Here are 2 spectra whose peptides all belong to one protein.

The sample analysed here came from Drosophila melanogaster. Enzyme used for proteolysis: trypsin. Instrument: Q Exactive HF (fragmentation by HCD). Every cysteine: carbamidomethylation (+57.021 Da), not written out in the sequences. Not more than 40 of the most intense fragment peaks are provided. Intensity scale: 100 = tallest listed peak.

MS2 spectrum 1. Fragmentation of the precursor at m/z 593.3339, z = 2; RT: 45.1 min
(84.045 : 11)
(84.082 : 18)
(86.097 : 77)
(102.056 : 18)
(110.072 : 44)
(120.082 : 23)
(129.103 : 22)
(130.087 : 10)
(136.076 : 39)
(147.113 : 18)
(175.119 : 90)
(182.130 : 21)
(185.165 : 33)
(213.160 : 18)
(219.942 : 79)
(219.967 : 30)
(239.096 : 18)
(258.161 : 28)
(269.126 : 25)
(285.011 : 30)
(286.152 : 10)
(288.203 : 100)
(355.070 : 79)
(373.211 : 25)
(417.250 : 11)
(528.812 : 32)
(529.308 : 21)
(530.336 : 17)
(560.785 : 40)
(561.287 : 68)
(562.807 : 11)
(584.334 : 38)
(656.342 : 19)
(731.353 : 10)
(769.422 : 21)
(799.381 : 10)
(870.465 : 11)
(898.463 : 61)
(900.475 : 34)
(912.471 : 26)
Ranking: {"ERLQELELR": "confident"}
Peak identities: 84.05 = immonium E-H2O | 86.10 = immonium L/I | 102.06 = a1 | 175.12 = y1 | 258.16 = a2 | 269.13 = b2-NH3 | 286.15 = b2 | 288.20 = y2 | 417.25 = y3 | 528.81 = y8++ | 530.34 = y4 | 584.33 = p-H2O++ | 656.34 = b5 | 769.42 = b6 | 870.47 = a7 | 898.46 = b7

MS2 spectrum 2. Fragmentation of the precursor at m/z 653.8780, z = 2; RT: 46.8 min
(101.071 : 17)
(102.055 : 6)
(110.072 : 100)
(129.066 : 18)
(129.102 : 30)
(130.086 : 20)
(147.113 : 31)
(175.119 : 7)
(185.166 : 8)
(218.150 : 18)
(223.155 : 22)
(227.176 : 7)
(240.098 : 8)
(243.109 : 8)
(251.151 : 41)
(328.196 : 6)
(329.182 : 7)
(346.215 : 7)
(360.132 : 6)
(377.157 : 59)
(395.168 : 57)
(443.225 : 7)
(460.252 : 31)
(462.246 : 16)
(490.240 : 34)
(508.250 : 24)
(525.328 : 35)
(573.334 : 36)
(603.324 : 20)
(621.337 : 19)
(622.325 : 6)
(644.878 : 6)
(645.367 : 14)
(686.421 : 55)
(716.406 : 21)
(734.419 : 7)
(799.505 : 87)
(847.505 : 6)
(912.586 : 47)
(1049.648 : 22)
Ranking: {"EQHLLLLNQAK": "confident"}
Peak identities: 101.07 = immonium Q | 102.06 = a1 | 110.07 = immonium H | 129.10 = y1-H2O | 130.09 = y1-NH3 | 147.11 = y1 | 218.15 = y2 | 223.16 = int(HL-CO) | 227.18 = int(LL) | 240.10 = b2-H2O | 243.11 = int(NQ) | 251.15 = int(HL) | 328.20 = y3-H2O | 329.18 = y3-NH3 | 377.16 = b3-H2O | 395.17 = b3 | 443.23 = y4-NH3 | 460.25 = y4 | 490.24 = b4-H2O | 508.25 = b4 | 525.33 = y9++ | 573.33 = y5 | 603.32 = b5-H2O | 621.34 = b5 | 644.88 = p-H2O++ | 645.37 = p-NH3++ | 686.42 = y6 | 716.41 = b6-H2O | 734.42 = b6 | 799.51 = y7 | 847.51 = b7 | 912.59 = y8 | 1049.65 = y9

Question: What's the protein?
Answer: LP06106p (Dmel\CG1850, A1Z6W6).

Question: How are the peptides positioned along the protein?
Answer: EQHLLLLNQAK (430-440), ERLQELELR (464-472).

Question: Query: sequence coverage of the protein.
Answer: 20 of the 681 residues, or 3%.